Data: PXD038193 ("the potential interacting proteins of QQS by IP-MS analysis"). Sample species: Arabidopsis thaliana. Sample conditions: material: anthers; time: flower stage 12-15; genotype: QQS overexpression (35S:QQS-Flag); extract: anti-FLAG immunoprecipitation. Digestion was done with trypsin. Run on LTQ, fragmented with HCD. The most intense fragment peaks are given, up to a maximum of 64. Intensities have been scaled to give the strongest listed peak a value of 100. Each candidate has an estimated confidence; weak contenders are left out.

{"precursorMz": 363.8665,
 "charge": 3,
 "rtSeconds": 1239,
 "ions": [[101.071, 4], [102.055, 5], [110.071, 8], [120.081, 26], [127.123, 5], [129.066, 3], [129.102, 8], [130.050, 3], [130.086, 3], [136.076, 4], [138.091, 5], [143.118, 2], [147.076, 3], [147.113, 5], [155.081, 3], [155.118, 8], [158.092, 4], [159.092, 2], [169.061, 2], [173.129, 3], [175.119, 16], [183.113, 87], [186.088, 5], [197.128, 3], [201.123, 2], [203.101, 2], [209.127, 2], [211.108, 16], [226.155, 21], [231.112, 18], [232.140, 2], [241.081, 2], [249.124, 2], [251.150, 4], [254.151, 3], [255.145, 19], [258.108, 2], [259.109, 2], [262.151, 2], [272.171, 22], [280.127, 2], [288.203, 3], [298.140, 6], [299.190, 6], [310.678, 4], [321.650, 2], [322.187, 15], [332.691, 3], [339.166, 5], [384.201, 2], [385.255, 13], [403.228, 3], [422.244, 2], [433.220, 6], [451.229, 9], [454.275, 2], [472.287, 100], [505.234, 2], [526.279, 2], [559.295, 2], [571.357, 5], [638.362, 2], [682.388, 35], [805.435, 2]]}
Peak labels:
y(1) +K	147.113
y(2)^2+ +Q	138.091
y(3) +F	422.244
y(4) +H	559.295
y(6) +FV	805.435
y(6)^2+	403.228
y(1)-NH3	130.086
a(2)	129.102
immonium Q	101.071
immonium H	110.071
immonium F	120.081
Sequence: VGQFVHFQK
Probability correct: 0.60
Other possibilities: TTQSSLLSPR - 0.05
Observed mass: 1088.578 Da